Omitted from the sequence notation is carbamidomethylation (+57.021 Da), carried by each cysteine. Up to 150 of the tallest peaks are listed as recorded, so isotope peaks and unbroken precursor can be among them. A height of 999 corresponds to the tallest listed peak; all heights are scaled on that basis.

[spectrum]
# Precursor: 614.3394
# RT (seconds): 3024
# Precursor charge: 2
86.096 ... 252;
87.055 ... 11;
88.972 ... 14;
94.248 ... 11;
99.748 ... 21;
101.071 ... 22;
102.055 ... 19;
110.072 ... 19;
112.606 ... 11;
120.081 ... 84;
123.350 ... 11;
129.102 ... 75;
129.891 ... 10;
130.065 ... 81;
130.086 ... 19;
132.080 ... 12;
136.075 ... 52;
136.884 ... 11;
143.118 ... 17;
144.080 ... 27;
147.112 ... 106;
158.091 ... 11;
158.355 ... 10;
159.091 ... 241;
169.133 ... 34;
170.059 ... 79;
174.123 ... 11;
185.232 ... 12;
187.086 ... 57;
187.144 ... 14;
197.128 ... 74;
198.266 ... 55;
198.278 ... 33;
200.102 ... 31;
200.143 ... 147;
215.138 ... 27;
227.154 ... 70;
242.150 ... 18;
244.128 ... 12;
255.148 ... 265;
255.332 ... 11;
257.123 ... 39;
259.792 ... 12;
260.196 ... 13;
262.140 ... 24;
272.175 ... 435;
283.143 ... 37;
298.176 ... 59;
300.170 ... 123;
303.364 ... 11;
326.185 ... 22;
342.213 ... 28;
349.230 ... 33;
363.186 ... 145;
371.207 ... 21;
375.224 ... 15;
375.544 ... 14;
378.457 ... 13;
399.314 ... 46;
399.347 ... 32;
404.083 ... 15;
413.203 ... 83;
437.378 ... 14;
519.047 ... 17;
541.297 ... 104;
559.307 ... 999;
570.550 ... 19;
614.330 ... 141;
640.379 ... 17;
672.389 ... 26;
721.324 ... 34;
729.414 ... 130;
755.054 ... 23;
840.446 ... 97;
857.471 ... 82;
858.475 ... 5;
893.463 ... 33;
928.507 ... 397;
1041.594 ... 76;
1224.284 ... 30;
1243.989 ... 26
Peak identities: 147.112 (y1 +K) | 262.140 (y2 +D) | 363.186 (y3 +T) | 559.307 (y5 +PV) | 672.389 (y6 +I) | 729.414 (y7 +G) | 857.471 (y8 +Q) | 928.507 (y9 +A) | 1041.594 (y10 +L) | 300.170 (b2 +WL) | 371.207 (b3 +A) | 129.102 (y1-H2O) | 130.086 (y1-NH3) | 244.128 (y2-H2O) | 541.297 (y5-H2O) | 840.446 (y8-NH3) | 272.175 (a2) | 169.133 (int. PV-CO) | 197.128 (int. PV) | 200.102 (int. AQ) | 257.123 (int. AQG) | 298.176 (int. PVT) | 413.203 (int. PVTD) | 86.096 (L/I immonium) | 101.071 (Q immonium) | 159.091 (W immonium) | 858.475 (y8 iso1)
Best match: WLAQGIPVTDK
Estimated probability: 0.99
Modifications: none
Molecular formula: C57H90N14O16
Calculated monoisotopic mass: 1226.6659 Da
Error: -1.4 ppm
Backbone bonds with an ion: 9 of 10
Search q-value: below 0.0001
Protein match: Titin (A0A5K4F423)
Protein positions: 1964-1974
Residues whose order the peaks leave open: P7-V8

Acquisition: Taxon: Schistosoma mansoni. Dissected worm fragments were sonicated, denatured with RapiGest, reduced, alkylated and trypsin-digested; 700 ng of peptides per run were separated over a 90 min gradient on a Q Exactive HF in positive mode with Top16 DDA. The sample: material: esophageal fragment of adult worm; time: adult, 45 days after mouse infection. The proteins underwent trypsin digestion. Spectrometer: Q Exactive HF.